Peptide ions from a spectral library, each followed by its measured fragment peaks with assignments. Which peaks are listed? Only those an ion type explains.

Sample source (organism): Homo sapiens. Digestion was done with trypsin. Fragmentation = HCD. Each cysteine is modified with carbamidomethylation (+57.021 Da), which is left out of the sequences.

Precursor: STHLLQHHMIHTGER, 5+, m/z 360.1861
110.072 ... 100 [Imm-H]
175.119 ... 16 [y1]
221.104 ... 11 [internal-TH-H2O]
231.620 ... 7 [y4++]
239.114 ... 30 [internal-TH]
251.151 ... 8 [internal-HL]
269.107 ... 10 [internal-HM]
291.144 ... 15 [y5-H2O++]
300.149 ... 17 [y5++]
304.162 ... 6 [y2]
308.136 ... 10 [b3-H2O]
326.147 ... 12 [b3]
327.497 ... 11 [y8+++]
352.199 ... 13 [internal-THL]
382.190 ... 6 [internal-HMI]
413.206 ... 7 [y7-H2O++]
422.213 ... 8 [y7++]
439.229 ... 6 [b4]
453.562 ... 6 [y11+++]
453.898 ... 6 [y11+++ 13C]
462.231 ... 49 [y4]
481.735 ... 12 [y8-H2O++]
490.741 ... 26 [y8++]
491.253 ... 24 [y12+++]
550.263 ... 7 [y9-H2O++]
559.268 ... 9 [y9++]
581.280 ... 7 [y5-H2O]
599.291 ... 18 [y5]
614.790 ... 7 [y10-NH3++]
712.378 ... 12 [y6]
843.414 ... 10 [y7]
Confidence: 0.99

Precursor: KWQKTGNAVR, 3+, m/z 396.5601
158.092 ... 7 [b2++]
159.092 ... 67 [Imm-W]
175.119 ... 40 [y1]
257.160 ... 12 [y2-NH3]
274.187 ... 21 [y2]
287.150 ... 8 [internal-WQ-CO]
298.154 ... 10 [b2-NH3]
315.145 ... 18 [internal-WQ]
342.177 ... 6 [internal-GNAV]
345.225 ... 41 [y3]
373.219 ... 6 [y7++]
390.883 ... 8 [p-NH3+++]
428.243 ... 27 [y8-H2O++]
428.737 ... 11 [y8-NH3++]
442.240 ... 7 [y4-NH3]
443.240 ... 8 [b3]
459.267 ... 22 [y4]
498.770 ... 8 [b9-NH3++]
499.263 ... 16 [y5-NH3]
516.289 ... 76 [y5]
530.286 ... 13 [y9++]
599.327 ... 11 [y6-H2O]
617.337 ... 100 [y6]
728.405 ... 8 [y7-NH3]
745.431 ... 55 [y7]
856.457 ... 7 [y8-NH3]
873.490 ... 21 [y8]
Confidence: 0.99

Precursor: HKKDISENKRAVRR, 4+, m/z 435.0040
110.071 ... 100 [Imm-H]
112.087 ... 8 [Imm-R-NH3]
175.118 ... 42 [y1]
201.123 ... 6 [internal-IS]
246.139 ... 5 [b4-H2O++]
248.149 ... 12 [b2-H2O]
255.144 ... 17 [b4++]
266.160 ... 14 [b2]
300.525 ... 6 [y7+++]
311.686 ... 10 [b5++]
372.549 ... 8 [y9+++]
410.246 ... 16 [y10+++]
430.501 ... 29 [p-H2O++++]
430.750 ... 39 [p-NH3++++]
441.772 ... 6 [y7-NH3++]
448.586 ... 5 [y11+++]
448.920 ... 6 [y11+++ 13C]
450.288 ... 8 [y7++]
491.282 ... 16 [y12+++]
521.632 ... 9 [b13+++]
533.983 ... 14 [y13+++]
549.317 ... 16 [y9-H2O++]
549.809 ... 22 [y9-NH3++]
558.323 ... 36 [y9++]
606.353 ... 11 [y10-NH3++]
614.865 ... 15 [y10++]
663.373 ... 6 [y11-H2O++]
663.868 ... 10 [y11-NH3++]
672.377 ... 19 [y11++]
736.426 ... 7 [y12++]
Confidence: 0.99

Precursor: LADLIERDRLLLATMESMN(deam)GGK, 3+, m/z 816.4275
102.055 ... 8 [Imm-E]
104.053 ... 7 [Imm-M]
129.102 ... 42 [y1-H2O]
130.086 ... 21 [y1-NH3]
147.113 ... 30 [y1]
157.133 ... 7 [a2]
185.128 ... 6 [b2]
186.124 ... 9 [y2-H2O]
187.108 ... 4 [y2-NH3]
204.134 ... 28 [y2]
261.155 ... 100 [y3]
300.155 ... 13 [b3]
358.172 ... 7 [y4-H2O]
359.154 ... 7 [y4-NH3]
376.182 ... 57 [y4]
385.245 ... 4 [a4]
413.240 ... 4 [b4]
507.222 ... 5 [y5]
541.802 ... 6 [b9++]
589.830 ... 4 [b10-NH3++]
594.256 ... 12 [y6]
716.710 ... 20 [y19+++]
746.939 ... 5 [b13++]
761.390 ... 10 [y14++]
761.892 ... 11 [y14++ 13C]
797.470 ... 7 [b14++]
810.424 ... 24 [p-H2O+++]
810.757 ... 41 [p-NH3+++]
926.496 ... 10 [b8]
927.507 ... 24 [b16++]
962.020 ... 6 [b17-H2O++]
971.025 ... 19 [b17++]
1036.548 ... 22 [b18++]
1037.047 ... 31 [b18++ 13C]
1094.061 ... 53 [b19++]
1122.573 ... 16 [b20++]
1151.084 ... 8 [b21++]
1151.587 ... 14 [b21++ 13C]
Confidence: 0.99